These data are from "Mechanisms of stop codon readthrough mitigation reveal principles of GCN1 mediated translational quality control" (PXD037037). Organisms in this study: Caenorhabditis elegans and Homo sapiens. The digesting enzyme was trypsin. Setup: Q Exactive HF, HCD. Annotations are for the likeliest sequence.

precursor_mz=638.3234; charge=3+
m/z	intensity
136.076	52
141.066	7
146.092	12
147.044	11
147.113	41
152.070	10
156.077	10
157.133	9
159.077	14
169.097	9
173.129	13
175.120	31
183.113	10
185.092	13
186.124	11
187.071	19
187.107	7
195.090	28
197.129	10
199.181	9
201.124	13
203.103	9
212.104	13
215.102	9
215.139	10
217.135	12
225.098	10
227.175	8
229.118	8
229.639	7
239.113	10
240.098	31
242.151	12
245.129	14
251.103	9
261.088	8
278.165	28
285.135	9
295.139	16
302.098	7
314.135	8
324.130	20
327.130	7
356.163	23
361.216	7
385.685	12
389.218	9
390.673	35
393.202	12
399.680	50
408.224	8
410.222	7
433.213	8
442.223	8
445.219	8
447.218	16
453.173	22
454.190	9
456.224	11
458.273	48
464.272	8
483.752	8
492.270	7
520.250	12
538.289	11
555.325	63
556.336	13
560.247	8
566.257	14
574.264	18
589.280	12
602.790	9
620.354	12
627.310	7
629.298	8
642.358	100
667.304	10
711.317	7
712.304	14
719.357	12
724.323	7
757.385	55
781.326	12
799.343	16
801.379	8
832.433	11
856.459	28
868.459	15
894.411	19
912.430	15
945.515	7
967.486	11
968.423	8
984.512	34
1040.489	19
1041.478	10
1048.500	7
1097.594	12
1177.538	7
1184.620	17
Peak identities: 642.358 y6, 555.325 y5, 757.385 y7, 399.680 b7-18^2+, 458.273 y4, 984.512 y9, 175.120 y1, 240.098 b2-17, 278.165 y5^2+, 856.459 y8, 356.163 b6-18^2+, 1040.489 b9-17, 574.264 b5-18, 1184.620 y11, 799.343 b7-17, 912.430 b8-17, 712.304 b6-17, 173.129 internal-SI-28, 201.124 internal-SI, 185.092 internal-SP, 242.151 internal-IQ, 1097.594 y10, 520.250 b9-18^2+, 967.486 y9-17, 456.224 b8-18^2+, 538.289 y5-17, 225.098 internal-HS, 183.113 internal-SI-18, 239.113 b2-18, 285.135 internal-FH, 169.097 internal-SV-18, 215.102 internal-VD, 483.752 y9-18^2+, 327.130 b3-17, 711.317 b6-18, 361.216 y3, 187.107 internal-SV, 229.639 y4^2+, 627.310 b11-18^2+
Best hit: QQSTFHSIQVDSPPSVR
Probability: 99%
Next best: none
Formula: C82H129N25O28
Calculated mass: 1911.9439 Da
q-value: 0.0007